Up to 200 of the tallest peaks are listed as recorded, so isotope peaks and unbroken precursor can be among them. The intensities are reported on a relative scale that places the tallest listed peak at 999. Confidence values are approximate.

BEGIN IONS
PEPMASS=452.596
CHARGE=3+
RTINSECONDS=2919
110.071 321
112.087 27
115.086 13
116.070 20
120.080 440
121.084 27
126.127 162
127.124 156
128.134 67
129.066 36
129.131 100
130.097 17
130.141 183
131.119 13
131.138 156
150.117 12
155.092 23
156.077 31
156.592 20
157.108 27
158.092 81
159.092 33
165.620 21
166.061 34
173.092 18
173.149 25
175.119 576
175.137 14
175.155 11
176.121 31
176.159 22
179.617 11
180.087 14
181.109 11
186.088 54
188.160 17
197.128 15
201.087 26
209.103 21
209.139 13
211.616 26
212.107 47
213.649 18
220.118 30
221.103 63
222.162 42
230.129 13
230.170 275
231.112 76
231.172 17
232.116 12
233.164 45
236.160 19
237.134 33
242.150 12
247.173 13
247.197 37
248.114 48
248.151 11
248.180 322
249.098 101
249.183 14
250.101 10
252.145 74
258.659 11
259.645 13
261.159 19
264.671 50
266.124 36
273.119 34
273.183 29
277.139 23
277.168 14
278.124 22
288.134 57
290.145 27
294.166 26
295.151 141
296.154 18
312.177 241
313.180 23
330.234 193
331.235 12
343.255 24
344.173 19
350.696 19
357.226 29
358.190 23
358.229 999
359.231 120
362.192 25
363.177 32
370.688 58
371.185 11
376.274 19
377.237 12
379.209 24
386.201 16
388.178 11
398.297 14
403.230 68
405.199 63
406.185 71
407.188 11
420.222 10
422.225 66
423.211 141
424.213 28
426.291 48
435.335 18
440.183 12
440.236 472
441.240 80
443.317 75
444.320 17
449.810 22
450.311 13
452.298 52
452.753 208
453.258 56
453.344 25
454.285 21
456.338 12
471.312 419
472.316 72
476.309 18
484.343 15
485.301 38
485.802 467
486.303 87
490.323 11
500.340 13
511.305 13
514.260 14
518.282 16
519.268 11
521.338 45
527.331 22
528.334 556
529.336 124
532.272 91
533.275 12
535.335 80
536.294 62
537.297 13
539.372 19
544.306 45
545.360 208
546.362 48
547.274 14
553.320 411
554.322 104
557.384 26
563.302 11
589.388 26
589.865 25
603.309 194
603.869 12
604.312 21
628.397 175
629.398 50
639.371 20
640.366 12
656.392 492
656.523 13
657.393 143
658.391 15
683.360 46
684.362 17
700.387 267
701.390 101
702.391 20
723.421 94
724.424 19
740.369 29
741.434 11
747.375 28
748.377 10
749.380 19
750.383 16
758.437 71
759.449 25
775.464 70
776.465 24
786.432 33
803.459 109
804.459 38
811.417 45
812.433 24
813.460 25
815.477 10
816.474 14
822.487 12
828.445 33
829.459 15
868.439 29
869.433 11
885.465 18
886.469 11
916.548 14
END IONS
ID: (+229.16)-QLGQFLQHR 99%
Mods: a TMT 6/10/11-plex tag on the N-terminus; Chemical formula: C58[13C]4H99N18[15N]O15; Share of listed intensity explained: 66%; Bonds covered: 8 of 8; Measured neutral mass: 1354.766 Da; Peptide ends: one end was not made by the enzyme; Order not fixed by the main ion series: none
Explained peaks: 110.07 imm H | 112.09 imm R-NH3 | 120.08 imm F | 121.08 imm F isotope | 126.13 reporter | 127.12 reporter | 128.13 reporter | 129.13 reporter | 130.14 reporter | 131.14 reporter | 156.59 y_2 2+ | 157.11 y_1-H2O | 158.09 y_1-NH3 | 175.12 y_1 | 176.12 y_1 isotope | 186.09 int. GQ | 212.11 y_3-NH3 2+ | 230.17 tag ion | 231.17 tag ion isotope | 233.16 int. FL-CO | 242.15 int. LQ | 261.16 int. FL | 266.12 int. QH | 294.17 y_2-H2O | 295.15 y_2-NH3 | 296.15 y_2-NH3 isotope | 312.18 y_2 | 313.18 y_2 isotope | 330.23 a_1 | 331.24 a_1 isotope | 350.70 y_5 2+ | 358.23 b_1 | 359.23 b_1 isotope | 379.21 int. LQH | 422.23 y_3-H2O | 423.21 y_3-NH3 | 424.21 y_3-NH3 isotope | 440.24 y_3 | 441.24 y_3 isotope | 443.32 a_2 | 444.32 a_2 isotope | 454.29 b_2-NH3 | 471.31 b_2 | 472.32 b_2 isotope | 500.34 a_3 | 511.31 b_3-NH3 | 528.33 b_3 | 529.34 b_3 isotope | 536.29 y_4-NH3 | 537.30 y_4-NH3 isotope | 553.32 y_4 | 554.32 y_4 isotope | 628.40 a_4 | 629.40 a_4 isotope | 639.37 b_4-NH3 | 656.39 b_4 | 657.39 b_4 isotope | 658.39 b_4 2nd isotope | 683.36 y_5-NH3 | 684.36 y_5-NH3 isotope | 700.39 y_5 | 701.39 y_5 isotope | 702.39 y_5 2nd isotope | 775.46 a_5 | 776.47 a_5 isotope | 786.43 b_5-NH3 | 803.46 b_5 | 804.46 b_5 isotope | 811.42 y_6-NH3 | 828.45 y_6 | 868.44 y_7-NH3 | 885.47 y_7 | 886.47 y_7 isotope | 916.55 b_6

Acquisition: The study covers Homo sapiens and Mus musculus. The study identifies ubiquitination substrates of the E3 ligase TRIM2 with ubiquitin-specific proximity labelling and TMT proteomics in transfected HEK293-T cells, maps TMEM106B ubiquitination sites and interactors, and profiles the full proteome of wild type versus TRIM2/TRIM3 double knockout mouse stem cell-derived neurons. Experimental condition: method: TMT isobaric labelling, high pH reversed-phase fractionation, nanoLC-MS/MS DDA; fraction: fraction 3. Proteolysis: trypsin. Note that fragmentation was by HCD.